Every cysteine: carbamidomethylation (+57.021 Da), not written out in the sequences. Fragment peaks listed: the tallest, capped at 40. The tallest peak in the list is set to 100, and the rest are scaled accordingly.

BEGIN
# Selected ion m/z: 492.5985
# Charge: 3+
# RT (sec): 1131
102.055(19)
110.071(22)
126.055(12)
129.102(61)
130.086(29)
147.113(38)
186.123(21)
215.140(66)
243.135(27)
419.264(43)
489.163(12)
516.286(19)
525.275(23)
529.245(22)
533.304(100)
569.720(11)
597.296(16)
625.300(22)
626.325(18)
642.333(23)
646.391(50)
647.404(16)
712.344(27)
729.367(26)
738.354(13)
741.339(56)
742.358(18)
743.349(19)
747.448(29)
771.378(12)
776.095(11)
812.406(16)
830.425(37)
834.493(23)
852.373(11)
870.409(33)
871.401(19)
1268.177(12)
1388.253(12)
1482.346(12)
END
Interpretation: [Acetyl]-QSRDISTLNSGKK
Certainty: confident, 99%
Modified residues: acetylation on the N-terminus
Calculated monoisotopic mass: 1474.7740 Da
Precursor error: -0.2 ppm
Intensity explained: 53%
Measured neutral mass: 1474.774 Da
Explained peaks: 147.11 [y1], 419.26 [y4], 533.30 [y5], 646.39 [y6], 747.45 [y7], 834.49 [y8], 529.25 [b4], 642.33 [b5], 729.37 [b6], 830.43 [b7], 129.10 [y1-H2O], 130.09 [y1-NH3], 516.29 [y5-NH3], 625.30 [b5-NH3], 712.34 [b6-NH3], 812.41 [b7-H2O]

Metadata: organism=Homo sapiens. The sample was digested using trypsin. Precursors were fragmented using HCD.